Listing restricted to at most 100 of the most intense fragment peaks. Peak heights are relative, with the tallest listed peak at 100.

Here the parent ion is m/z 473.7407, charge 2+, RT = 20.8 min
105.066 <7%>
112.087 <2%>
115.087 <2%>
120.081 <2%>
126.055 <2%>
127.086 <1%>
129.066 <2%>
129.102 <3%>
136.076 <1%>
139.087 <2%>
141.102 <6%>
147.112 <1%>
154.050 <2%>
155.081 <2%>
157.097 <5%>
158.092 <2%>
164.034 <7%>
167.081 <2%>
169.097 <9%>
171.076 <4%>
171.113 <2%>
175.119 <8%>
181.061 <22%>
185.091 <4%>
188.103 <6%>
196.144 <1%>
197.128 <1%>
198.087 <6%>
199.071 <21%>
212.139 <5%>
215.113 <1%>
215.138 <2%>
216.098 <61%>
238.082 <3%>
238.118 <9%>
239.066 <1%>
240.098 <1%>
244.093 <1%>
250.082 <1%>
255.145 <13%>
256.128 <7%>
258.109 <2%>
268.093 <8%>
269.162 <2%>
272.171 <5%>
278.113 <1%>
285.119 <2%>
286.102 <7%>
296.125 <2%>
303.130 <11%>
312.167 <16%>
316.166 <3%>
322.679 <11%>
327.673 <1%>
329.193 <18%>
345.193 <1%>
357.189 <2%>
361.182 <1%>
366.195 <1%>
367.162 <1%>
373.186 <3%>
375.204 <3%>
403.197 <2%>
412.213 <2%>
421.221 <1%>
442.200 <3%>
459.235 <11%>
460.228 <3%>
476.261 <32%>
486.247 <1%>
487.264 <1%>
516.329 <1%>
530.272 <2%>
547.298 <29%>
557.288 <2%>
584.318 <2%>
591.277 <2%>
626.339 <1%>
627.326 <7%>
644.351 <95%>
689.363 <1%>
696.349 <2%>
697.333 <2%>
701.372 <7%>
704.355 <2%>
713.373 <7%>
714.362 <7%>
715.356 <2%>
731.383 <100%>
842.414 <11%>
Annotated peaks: 112.087 is imm R-NH3; 120.081 is imm F; 127.086 is GP-CO internal; 141.102 is PA-CO internal; 155.081 is GP internal; 157.097 is SP-CO internal; 158.092 is y1-NH3; 167.081 is SP-H2O internal; 169.097 is PA internal; 175.119 is y1; 185.091 is SP internal; 188.103 is a2; 198.087 is b2-H2O; 199.071 is b2-NH3; 216.098 is b2; 238.118 is SPA-H2O internal; 255.145 is y2-NH3; 256.128 is SPA internal; 272.171 is y2; 285.119 is b3-H2O; 286.102 is b3-NH3; 303.130 is b3; 312.167 is y3-NH3; 316.166 is PAF internal; 322.679 is y6^2; 329.193 is y3; 357.189 is y7-H2O^2; 366.195 is y7^2; 373.186 is PAFG internal; 403.197 is SPAF internal; 421.221 is y8-H2O^2; 459.235 is y4-NH3; 476.261 is y4; 530.272 is y5-NH3; 547.298 is y5; 627.326 is y6-NH3; 644.351 is y6; 713.373 is y7-H2O; 714.362 is y7-NH3; 731.383 is y7; 842.414 is y8-NH3
What it could be:
- SQSPAFGPR 99%
Formula: C41H63N13O13; Calculated mass: 945.4668 Da; Share of listed intensity explained: 81%

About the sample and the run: Conditions of this sample: run type: standard. Precursors were fragmented using HCD. Material: synthetic peptides.